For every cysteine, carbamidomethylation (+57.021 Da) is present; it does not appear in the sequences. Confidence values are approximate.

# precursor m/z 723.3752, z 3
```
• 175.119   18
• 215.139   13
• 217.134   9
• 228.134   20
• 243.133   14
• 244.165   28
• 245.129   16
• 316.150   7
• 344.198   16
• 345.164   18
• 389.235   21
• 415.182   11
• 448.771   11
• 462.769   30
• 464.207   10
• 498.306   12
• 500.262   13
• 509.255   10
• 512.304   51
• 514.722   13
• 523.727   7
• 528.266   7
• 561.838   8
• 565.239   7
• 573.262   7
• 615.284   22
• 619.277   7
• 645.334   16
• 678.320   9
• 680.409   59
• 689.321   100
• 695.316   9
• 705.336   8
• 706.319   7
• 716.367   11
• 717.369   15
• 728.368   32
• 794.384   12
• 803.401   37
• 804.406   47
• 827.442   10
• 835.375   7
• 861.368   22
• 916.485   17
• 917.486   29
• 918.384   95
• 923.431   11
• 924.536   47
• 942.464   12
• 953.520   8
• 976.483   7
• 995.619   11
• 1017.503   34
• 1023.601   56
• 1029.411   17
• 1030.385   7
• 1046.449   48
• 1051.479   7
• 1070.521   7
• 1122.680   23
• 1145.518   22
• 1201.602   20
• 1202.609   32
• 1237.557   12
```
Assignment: VVREPVPFVVQGGDPQSSDR
Estimated confidence: very high, 99%
Competing matches: nothing close
Elemental formula: C94H150N28O31
Explained intensity: 58%
Observed mass: 2167.104 Da
Ions assigned: {"y1": 175.119, "y4": 464.207, "y6": 689.321, "y6++": 345.164, "y8": 861.368, "y9": 918.384, "y10": 1046.449, "y10++": 523.727, "y11": 1145.518, "y11++": 573.262, "y15++": 794.384, "b6": 680.409, "b7++": 389.235, "b8": 924.536, "b8++": 462.769, "b9": 1023.601, "b9++": 512.304, "b10": 1122.680, "b10++": 561.838, "y10-NH3": 1029.411, "y10-H2O++": 514.722, "y18-H2O++": 976.483, "precursor-H2O+++": 717.369, "PF-CO internal": 217.134, "VQ internal": 228.134, "PF internal": 245.129, "VPF internal": 344.198}

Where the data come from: Recorded for this sample: organism: Synechococcus; treatment: cyanophage infection. Proteolysis was carried out with trypsin. The fragmentation method was HCD, and the measurements were made on Q Exactive.